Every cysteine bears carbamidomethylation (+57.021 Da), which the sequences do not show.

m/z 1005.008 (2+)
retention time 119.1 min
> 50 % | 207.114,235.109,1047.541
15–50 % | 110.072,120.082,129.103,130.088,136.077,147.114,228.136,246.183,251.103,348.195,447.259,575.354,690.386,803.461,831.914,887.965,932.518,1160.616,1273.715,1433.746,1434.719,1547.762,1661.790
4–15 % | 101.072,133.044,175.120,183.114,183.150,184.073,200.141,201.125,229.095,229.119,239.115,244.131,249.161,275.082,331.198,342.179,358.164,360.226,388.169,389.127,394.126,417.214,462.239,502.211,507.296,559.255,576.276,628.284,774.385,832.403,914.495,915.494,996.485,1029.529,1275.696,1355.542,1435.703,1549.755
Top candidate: SFLNNCLLDELDKSNVK
Estimated probability: 99%
Chemical formula: C86H141N23O30S | Theoretical neutral mass: 2007.9935 Da | Backbone bonds with an ion: 15 of 16 | Protein: Kynurenine 3-monooxygenase (BNA4, Q5A7M3) | Position in protein: 116-132 | Protein's organism: Candida albicans | Measured neutral mass: 2008.001 Da
Fragment ions:
ion	m/z
imm(F)	120.082
y1-H2O	129.103
y1-NH3	130.088
imm(C(cam))	133.044
y1	147.114
int(LN-CO)	200.141
int(LD-CO)	201.125
a2	207.114
int(LN)	228.136
int(NN)	229.095
int(LD)	229.119
b2	235.109
int(DK)	244.131
y2	246.183
int(NC)	275.082
int(LNN)	342.179
b3	348.195
int(LDE)	358.164
y3	360.226
int(NCL)	388.169
int(NNC)	389.127
y4	447.259
b4	462.239
int(LNNC)	502.211
b5-NH3	559.255
y5	575.354
b5	576.276
y6	690.386
y13^2	774.385
y7	803.461
y15^2	887.965
y8-H2O	914.495
y8-NH3	915.494
y8	932.518
precursor-NH3^2	996.485
y9-H2O	1029.529
y9	1047.541
y10	1160.616
y11	1273.715
y12	1433.746
y13	1547.762
y14	1661.790

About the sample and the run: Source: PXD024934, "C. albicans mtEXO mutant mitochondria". This one is from Candida albicans. Conditions of this sample: material: isolated mitochondria; extract: FASP trypsin digest. The protease here was trypsin. For these measurements the instrument was LTQ Orbitrap Elite and fragmentation was done by HCD.